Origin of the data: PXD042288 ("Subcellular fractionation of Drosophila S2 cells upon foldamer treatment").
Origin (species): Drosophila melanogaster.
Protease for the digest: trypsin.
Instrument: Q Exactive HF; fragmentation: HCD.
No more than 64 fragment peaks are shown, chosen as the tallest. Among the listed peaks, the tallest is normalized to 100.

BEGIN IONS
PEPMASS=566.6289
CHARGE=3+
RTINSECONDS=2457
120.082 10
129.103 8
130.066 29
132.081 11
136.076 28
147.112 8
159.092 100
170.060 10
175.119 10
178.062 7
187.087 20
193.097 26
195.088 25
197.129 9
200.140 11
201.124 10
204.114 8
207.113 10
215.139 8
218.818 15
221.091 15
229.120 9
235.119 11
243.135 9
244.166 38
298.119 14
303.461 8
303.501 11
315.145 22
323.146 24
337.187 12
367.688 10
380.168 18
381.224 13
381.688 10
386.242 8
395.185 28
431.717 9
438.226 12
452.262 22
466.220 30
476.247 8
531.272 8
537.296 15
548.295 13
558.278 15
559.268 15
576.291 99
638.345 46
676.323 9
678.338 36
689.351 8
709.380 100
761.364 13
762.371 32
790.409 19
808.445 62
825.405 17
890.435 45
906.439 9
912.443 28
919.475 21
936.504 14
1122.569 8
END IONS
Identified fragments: 159.092 [immonium W] | 709.380 [y_6] | 576.291 [b_6] | 808.445 [y_7] | 638.345 [y_5] | 890.435 [b_8] | 244.166 [y_2] | 762.371 [b_7] | 466.220 [int. AWAH] | 395.185 [int. WAH] | 195.088 [b_2] | 323.146 [b_3] | 315.145 [int. WQ] | 452.262 [y_4] | 919.475 [y_8-NH3] | 380.168 [b_4] | 559.268 [b_6-NH3] | 558.278 [b_6-H2O] | 936.504 [y_8] | 548.295 [a_6] | 381.224 [y_3] | 235.119 [int. HP] | 381.688 [b_7^2] | 197.129 [int. PV] | 129.103 [y_1-H2O] | 147.112 [y_1] | 1122.569 [y_9]
Call: GHQGPVWQVAWAHPK (prob. 99%)
Modifications: none; Molecular formula: C80H112N24O18; Theoretical neutral mass: 1696.8586 Da; Backbone bonds with an ion: 12 of 14; Taxon: Drosophila melanogaster; Precursor neutral mass: 1696.865 Da